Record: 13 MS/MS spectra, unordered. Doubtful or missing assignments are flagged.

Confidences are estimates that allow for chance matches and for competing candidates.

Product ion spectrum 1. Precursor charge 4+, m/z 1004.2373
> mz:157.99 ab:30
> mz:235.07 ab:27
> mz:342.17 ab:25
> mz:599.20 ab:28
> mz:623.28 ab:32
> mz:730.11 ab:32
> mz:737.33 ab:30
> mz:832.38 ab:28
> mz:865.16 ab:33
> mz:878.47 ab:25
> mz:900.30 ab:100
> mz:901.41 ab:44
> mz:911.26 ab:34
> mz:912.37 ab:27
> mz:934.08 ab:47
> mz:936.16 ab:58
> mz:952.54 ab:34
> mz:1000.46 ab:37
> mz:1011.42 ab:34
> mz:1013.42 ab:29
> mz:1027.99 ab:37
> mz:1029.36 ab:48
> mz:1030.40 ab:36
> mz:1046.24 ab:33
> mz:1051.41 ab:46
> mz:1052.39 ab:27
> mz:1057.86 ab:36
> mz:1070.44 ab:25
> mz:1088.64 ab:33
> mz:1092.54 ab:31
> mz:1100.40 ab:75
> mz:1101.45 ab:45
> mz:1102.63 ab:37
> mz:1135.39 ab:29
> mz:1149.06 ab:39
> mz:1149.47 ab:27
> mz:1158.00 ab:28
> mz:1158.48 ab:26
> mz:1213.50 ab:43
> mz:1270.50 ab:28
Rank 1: no confident match

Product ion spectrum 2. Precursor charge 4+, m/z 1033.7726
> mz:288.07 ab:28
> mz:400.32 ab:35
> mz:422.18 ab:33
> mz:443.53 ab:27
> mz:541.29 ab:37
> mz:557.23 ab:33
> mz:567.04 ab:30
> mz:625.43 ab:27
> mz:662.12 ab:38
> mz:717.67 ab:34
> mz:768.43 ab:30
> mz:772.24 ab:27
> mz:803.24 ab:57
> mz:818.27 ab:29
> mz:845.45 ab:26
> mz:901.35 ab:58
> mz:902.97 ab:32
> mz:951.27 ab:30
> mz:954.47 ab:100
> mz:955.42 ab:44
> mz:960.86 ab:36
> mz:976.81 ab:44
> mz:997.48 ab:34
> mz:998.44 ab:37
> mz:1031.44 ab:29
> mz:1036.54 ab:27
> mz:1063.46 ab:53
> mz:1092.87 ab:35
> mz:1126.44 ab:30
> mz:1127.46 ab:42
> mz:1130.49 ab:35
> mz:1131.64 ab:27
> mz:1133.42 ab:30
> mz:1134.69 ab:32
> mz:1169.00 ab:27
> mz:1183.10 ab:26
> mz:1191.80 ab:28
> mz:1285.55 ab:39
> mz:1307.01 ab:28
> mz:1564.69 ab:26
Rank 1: unknown

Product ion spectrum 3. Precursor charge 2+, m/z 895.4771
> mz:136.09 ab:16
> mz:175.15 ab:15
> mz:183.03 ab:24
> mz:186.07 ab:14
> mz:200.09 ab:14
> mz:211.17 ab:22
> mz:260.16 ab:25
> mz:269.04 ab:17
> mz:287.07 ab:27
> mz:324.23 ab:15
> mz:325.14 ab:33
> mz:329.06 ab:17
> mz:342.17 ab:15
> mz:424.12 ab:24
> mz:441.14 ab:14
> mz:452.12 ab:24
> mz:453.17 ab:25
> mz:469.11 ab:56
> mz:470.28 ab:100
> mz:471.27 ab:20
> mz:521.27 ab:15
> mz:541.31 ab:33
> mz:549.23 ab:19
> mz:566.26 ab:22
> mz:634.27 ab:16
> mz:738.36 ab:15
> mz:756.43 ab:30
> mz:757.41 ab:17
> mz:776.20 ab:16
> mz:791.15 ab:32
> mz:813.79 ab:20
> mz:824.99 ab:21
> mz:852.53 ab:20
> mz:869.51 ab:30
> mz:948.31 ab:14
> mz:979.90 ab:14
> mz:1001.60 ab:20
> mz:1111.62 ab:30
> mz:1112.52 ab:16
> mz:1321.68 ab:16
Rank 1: unassigned

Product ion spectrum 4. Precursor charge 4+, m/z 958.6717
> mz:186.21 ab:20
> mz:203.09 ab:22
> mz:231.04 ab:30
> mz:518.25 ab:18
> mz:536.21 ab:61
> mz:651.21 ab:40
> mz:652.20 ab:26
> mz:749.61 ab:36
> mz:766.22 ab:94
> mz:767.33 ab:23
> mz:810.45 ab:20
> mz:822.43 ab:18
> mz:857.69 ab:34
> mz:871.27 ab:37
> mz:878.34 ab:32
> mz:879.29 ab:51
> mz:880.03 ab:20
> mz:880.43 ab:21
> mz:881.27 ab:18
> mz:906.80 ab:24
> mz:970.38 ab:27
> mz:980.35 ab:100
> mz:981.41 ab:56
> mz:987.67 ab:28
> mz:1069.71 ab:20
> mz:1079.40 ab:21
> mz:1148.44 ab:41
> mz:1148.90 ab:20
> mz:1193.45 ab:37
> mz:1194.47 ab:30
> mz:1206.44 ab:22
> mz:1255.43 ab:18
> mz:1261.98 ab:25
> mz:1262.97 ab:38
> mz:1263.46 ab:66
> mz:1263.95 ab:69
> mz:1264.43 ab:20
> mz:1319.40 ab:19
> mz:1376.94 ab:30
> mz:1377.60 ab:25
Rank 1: no reliable match

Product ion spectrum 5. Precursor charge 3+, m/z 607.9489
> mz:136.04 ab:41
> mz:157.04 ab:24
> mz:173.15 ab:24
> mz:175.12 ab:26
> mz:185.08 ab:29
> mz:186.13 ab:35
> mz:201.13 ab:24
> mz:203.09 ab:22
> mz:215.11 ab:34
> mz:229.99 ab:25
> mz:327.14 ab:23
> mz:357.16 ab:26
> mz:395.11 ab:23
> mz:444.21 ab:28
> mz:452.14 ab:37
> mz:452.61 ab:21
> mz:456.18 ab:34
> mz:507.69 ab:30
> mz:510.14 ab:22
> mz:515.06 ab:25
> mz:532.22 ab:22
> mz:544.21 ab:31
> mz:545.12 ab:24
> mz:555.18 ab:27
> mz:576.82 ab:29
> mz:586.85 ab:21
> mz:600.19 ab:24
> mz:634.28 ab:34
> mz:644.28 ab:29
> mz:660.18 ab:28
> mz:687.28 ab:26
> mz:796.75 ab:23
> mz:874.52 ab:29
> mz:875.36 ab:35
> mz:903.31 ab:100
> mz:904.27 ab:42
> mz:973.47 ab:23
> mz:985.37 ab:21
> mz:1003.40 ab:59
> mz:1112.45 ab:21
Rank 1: GATAYVNLEPC(cam)NHYGR
Match probability: 0.85
Mods: carbamidomethylation on C11; Error: -0.8 ppm; Intensity explained: 33%; Source protein: Riboflavin biosynthesis protein RibD (Tery_1661, Q114Z2)
Annotated peaks: 136.04 -> Imm-Y; 157.04 -> y1-H2O; 175.12 -> y1; 229.99 -> b3; 395.11 -> y3; 452.14 -> y7 2+; 532.22 -> y4; 660.18 -> b7-NH3; 796.75 -> y13 2+; 903.31 -> y7; 904.27 -> y7 13C

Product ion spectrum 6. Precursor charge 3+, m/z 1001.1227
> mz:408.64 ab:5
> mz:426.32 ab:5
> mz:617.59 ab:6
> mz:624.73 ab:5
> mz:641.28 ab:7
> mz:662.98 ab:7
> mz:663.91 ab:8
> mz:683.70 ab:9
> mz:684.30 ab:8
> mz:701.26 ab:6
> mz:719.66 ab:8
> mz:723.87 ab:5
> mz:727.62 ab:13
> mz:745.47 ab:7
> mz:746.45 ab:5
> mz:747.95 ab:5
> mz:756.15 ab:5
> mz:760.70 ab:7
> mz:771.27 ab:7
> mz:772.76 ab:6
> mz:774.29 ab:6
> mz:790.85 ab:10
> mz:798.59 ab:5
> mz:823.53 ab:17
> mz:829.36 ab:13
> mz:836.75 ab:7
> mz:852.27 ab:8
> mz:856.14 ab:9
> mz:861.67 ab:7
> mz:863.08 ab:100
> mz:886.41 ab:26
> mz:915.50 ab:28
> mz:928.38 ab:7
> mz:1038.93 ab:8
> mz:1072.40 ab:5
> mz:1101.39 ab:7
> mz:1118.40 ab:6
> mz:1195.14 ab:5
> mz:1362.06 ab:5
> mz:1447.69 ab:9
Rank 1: no confident match

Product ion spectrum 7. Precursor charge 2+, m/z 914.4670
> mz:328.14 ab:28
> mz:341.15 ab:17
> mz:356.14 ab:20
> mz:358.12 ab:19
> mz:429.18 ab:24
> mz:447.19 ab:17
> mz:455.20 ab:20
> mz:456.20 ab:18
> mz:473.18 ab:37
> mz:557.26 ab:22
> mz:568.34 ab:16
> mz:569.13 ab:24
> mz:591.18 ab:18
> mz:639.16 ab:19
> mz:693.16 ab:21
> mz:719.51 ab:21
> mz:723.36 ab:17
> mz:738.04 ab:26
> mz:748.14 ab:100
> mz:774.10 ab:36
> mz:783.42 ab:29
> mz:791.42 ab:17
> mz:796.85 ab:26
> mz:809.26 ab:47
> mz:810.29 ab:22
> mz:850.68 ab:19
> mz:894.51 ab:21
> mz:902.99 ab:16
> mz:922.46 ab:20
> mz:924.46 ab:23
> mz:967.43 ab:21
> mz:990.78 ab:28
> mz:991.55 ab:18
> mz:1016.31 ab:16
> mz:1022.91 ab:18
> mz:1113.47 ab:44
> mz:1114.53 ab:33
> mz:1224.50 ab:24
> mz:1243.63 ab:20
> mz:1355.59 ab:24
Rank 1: TGTNVIEPGWQAELNAK
Match probability: 0.60
Annotated peaks: 356.14 -> b4-H2O; 455.20 -> b5-H2O; 473.18 -> b5; 557.26 -> y5-NH3 or y10 2+; 568.34 -> b6-H2O; 569.13 -> b6-NH3; 1016.31 -> y9; 1113.47 -> y10; 1114.53 -> y10 13C; 1224.50 -> y11-H2O; 1355.59 -> y12

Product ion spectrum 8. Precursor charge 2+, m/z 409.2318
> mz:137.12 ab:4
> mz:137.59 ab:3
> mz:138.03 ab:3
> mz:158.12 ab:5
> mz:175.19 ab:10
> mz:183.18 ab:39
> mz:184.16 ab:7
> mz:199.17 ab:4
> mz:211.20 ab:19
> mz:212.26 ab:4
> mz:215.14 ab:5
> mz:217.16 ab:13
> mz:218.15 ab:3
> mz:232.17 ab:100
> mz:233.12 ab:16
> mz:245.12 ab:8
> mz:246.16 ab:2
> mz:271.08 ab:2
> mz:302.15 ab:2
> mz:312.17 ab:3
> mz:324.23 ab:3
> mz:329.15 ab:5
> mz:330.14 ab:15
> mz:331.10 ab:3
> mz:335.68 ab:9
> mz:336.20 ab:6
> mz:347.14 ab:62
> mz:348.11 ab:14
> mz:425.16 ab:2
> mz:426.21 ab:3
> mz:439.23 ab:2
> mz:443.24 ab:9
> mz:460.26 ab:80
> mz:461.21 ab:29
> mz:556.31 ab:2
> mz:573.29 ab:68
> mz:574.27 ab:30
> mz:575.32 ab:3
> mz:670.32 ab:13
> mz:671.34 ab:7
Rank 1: none found

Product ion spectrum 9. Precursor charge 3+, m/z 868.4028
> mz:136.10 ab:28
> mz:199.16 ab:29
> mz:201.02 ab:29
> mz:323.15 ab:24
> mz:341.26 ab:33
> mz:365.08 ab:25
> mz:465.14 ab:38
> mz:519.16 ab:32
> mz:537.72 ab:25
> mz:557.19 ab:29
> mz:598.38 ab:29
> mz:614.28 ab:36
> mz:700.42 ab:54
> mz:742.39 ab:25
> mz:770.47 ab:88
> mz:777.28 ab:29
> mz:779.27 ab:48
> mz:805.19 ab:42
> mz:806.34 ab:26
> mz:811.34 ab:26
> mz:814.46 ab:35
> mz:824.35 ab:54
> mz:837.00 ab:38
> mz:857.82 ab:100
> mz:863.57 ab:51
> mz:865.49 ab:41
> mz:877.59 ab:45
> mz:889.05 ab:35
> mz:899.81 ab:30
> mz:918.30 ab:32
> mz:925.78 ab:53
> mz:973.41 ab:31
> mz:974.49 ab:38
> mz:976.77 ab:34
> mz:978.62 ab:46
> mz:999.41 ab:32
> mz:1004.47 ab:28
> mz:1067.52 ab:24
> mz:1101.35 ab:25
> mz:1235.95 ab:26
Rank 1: not identified

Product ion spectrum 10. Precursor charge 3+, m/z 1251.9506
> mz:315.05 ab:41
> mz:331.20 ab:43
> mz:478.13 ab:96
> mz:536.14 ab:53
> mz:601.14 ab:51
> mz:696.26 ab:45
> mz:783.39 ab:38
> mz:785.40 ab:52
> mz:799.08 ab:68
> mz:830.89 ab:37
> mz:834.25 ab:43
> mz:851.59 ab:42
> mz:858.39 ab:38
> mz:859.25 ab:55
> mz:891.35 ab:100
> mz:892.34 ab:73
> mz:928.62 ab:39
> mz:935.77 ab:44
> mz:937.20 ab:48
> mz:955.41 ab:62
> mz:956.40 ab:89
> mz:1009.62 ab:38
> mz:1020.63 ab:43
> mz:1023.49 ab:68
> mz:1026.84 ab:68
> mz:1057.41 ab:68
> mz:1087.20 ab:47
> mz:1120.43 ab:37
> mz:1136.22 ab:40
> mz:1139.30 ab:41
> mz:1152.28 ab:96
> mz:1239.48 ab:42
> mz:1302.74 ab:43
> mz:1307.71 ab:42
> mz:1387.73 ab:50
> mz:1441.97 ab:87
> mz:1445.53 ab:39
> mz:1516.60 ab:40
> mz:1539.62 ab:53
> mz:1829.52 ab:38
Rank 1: no peptide assigned

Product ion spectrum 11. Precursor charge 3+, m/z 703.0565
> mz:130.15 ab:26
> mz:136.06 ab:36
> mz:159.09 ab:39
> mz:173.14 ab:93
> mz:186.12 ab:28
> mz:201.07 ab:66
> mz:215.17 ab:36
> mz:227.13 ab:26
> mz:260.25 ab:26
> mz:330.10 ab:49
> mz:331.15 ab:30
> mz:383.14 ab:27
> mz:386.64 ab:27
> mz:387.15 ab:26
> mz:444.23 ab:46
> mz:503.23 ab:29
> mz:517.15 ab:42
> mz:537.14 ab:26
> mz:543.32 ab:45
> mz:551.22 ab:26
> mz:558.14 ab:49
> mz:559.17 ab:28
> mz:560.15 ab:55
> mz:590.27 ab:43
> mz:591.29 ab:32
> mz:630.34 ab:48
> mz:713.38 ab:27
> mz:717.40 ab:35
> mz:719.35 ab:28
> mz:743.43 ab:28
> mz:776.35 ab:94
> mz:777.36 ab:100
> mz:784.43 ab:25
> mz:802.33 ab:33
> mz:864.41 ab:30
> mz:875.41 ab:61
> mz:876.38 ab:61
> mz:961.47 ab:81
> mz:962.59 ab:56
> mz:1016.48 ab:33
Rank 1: none found

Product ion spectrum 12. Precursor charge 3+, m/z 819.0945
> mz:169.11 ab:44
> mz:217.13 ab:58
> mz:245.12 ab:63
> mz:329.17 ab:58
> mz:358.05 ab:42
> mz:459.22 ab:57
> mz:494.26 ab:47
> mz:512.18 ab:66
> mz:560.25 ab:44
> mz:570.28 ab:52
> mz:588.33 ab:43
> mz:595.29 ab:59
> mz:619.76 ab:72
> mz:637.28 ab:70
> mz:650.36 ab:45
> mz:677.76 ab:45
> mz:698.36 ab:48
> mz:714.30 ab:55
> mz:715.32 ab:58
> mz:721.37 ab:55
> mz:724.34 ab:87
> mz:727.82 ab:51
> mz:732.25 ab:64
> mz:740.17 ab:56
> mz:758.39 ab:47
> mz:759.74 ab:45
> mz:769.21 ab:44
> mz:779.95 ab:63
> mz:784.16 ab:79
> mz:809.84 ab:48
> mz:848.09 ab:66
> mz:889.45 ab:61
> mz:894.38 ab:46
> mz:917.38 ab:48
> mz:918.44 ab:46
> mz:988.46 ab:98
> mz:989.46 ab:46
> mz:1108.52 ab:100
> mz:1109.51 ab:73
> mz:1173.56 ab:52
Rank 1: no confident match

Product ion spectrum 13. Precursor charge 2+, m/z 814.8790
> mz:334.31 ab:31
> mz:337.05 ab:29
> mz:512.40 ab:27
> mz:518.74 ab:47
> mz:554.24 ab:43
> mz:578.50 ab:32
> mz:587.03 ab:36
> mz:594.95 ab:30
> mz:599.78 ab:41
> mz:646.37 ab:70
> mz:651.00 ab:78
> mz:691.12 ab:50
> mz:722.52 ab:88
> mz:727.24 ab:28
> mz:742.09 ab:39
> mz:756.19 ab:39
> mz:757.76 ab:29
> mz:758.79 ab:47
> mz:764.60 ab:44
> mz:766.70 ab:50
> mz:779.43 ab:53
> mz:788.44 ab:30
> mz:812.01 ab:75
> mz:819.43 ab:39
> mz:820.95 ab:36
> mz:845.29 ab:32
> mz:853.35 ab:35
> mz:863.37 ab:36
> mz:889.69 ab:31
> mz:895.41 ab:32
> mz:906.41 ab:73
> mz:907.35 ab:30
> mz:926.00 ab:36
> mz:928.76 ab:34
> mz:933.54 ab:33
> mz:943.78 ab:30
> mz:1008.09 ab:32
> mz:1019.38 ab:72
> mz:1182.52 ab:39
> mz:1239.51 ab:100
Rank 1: SNSTGYISSSNENIR
Match probability: 0.90
Mods: none; Error: -0.2 ppm; Intensity explained: 20%; Source protein: Alpha-2-macroglobulin-like (Tery_0303, Q119P2)
Annotated peaks: 819.43 -> y7; 906.41 -> y8; 907.35 -> y8 13C; 1019.38 -> y9; 1182.52 -> y10; 1239.51 -> y11

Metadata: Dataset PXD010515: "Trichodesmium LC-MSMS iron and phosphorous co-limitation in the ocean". The biological source of the sample is Trichodesmium erythraeum IMS101. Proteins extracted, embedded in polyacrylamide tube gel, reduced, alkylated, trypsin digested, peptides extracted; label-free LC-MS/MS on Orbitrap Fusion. The sample: strain: IMS101. The proteins were cleaved with trypsin. The instrument in this experiment was Orbitrap Fusion. Fragment masses are of low resolution, good to about 0.5 m/z.